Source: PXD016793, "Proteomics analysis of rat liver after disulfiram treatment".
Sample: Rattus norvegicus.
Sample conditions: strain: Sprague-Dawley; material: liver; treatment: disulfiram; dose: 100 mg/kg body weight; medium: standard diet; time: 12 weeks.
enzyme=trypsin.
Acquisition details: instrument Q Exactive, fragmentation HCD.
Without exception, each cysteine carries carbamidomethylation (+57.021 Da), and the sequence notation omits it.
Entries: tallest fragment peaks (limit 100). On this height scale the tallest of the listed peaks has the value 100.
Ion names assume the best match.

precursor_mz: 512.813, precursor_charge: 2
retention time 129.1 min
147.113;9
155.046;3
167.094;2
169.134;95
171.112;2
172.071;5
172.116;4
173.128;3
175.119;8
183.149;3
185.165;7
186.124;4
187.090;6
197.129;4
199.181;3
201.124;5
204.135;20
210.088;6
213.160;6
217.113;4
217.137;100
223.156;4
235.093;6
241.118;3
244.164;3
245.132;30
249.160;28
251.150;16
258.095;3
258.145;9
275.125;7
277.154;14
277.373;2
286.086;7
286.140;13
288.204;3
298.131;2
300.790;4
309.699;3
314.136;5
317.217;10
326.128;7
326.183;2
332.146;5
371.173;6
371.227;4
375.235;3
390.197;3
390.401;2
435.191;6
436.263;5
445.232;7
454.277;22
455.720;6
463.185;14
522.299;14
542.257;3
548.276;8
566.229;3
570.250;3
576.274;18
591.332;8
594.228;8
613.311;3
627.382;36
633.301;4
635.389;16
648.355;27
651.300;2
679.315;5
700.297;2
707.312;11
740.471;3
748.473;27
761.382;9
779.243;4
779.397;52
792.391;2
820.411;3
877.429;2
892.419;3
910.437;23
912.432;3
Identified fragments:
y(1) 175.12
y(3) 375.24
y(4) 522.30
y(5) 635.39
y(6) 748.47
b(2) 277.15
a(2) 249.16
Candidates:
1. LYLLFTVR | 90%
Monoisotopic mass: 1023.6117 Da | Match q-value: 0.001 | Observed mass: 1023.611 Da | Order taken from the database: L1-Y2, T6-V7